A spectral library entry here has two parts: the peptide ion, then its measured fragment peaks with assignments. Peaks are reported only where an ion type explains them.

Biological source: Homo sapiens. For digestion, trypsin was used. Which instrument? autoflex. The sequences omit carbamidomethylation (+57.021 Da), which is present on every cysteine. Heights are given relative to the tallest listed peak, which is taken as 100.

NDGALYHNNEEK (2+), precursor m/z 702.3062
287.094 18 b3
340.124 20 b4-18
358.134 45 b4
471.217 44 b5
487.176 18 internal NNEE
559.264 13 y9^2+
587.775 62 y10^2+
616.267 15 b6-18
617.251 27 b6-17
633.275 17 y5
634.284 24 b6
693.304 24 prec-18^2+
693.790 17 prec-17^2+
753.319 35 b7-18
770.347 48 y6
771.341 33 b7
916.381 14 y7-17
933.400 100 y7
1046.489 27 y8
1128.480 14 b10
1257.514 15 b11
Probability correct: 99%

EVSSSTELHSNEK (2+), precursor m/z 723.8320
229.115 12 b2
316.148 9 b3
472.204 6 b5-18
477.228 33 y4
566.269 15 y10^2+
609.780 55 y11^2+
614.285 36 y5
710.342 10 y6-17
714.833 100 prec-18^2+
727.366 16 y6
856.414 25 y7
957.457 37 y8
1044.490 39 y9
1218.550 66 y11
Probability correct: 99%

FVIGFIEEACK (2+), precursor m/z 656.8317
219.150 25 a2
375.177 7 y6^2+
390.200 11 internal FIE
507.223 17 y4
749.348 47 y6
896.418 31 y7
953.438 100 y8
1066.523 77 y9
Probability correct: 99%